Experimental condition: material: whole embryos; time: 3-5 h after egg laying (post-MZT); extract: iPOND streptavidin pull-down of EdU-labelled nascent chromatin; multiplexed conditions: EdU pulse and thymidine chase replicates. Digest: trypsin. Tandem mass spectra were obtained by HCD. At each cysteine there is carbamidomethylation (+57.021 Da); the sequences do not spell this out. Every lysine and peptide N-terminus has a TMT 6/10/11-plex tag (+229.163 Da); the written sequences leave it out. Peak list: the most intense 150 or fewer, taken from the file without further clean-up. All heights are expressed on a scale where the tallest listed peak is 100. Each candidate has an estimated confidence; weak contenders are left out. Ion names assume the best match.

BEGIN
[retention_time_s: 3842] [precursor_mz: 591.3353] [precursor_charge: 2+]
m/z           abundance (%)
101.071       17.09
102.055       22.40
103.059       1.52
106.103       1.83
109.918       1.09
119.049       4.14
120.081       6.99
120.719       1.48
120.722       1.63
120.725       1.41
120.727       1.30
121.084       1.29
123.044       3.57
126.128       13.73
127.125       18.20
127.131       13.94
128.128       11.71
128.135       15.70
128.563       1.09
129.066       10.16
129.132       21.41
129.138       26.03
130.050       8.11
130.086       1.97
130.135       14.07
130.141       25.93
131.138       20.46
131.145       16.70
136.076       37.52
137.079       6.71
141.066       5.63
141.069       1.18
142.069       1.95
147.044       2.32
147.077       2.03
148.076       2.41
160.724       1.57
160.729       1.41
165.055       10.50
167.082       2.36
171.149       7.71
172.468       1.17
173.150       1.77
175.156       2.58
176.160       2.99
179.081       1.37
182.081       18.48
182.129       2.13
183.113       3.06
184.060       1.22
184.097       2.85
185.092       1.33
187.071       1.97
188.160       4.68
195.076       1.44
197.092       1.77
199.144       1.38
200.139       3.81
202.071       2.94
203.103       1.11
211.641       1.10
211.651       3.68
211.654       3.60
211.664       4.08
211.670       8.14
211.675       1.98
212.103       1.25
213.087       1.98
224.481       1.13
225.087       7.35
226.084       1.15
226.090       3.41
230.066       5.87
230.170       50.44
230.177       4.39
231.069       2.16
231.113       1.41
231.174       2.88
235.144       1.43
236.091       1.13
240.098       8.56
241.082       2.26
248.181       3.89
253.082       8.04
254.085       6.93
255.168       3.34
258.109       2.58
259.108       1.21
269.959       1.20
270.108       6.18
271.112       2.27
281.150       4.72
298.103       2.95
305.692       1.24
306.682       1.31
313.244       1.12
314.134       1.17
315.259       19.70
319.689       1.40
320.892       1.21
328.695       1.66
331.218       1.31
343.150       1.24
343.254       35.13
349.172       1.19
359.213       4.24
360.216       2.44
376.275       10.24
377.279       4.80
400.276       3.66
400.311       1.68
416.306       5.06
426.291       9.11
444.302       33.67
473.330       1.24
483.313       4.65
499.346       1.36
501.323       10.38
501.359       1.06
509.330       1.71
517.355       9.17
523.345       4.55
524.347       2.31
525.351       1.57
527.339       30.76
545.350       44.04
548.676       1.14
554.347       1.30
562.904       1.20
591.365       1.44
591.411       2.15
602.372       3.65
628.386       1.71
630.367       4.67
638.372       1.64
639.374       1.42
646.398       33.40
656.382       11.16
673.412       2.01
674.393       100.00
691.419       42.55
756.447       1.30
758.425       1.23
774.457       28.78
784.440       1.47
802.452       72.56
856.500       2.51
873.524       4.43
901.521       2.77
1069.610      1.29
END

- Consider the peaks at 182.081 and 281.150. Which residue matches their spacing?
  The interval measures 99.069 and matches valine (V), residue mass 99.068.

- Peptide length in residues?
  Residue count: 8.

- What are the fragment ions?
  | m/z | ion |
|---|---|
| 101.071 | Q immonium |
| 102.055 | E immonium |
| 103.059 | E immonium isotope |
| 126.128 | reporter ion |
| 127.125 | reporter ion |
| 127.131 | reporter ion |
| 128.128 | reporter ion |
| 128.135 | reporter ion |
| 129.132 | reporter ion |
| 129.138 | reporter ion |
| 130.135 | reporter ion |
| 130.141 | reporter ion |
| 131.138 | reporter ion |
| 131.145 | reporter ion |
| 136.076 | Y immonium |
| 137.079 | Y immonium isotope |
| 171.149 | int. VV-CO |
| 182.081 | y1 |
| 185.092 | int. TT-H2O |
| 199.144 | int. VV |
| 203.103 | int. TT |
| 230.170 | whole tag |
| 240.098 | int. EQ-H2O |
| 258.109 | int. EQ |
| 281.150 | y2 |
| 315.259 | a1 |
| 343.254 | b1 |
| 416.306 | a2 |
| 426.291 | b2-H2O |
| 444.302 | b2 |
| 517.355 | a3 |
| 527.339 | b3-H2O |
| 545.350 | b3 |
| 646.398 | a4 |
| 656.382 | b4-H2O |
| 674.393 | b4 |
| 774.457 | a5 |
| 784.440 | b5-H2O |
| 802.452 | b5 |
| 873.524 | a6 |
| 901.521 | b6 |

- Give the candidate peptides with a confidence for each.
  LTTEQVVY, probability 0.99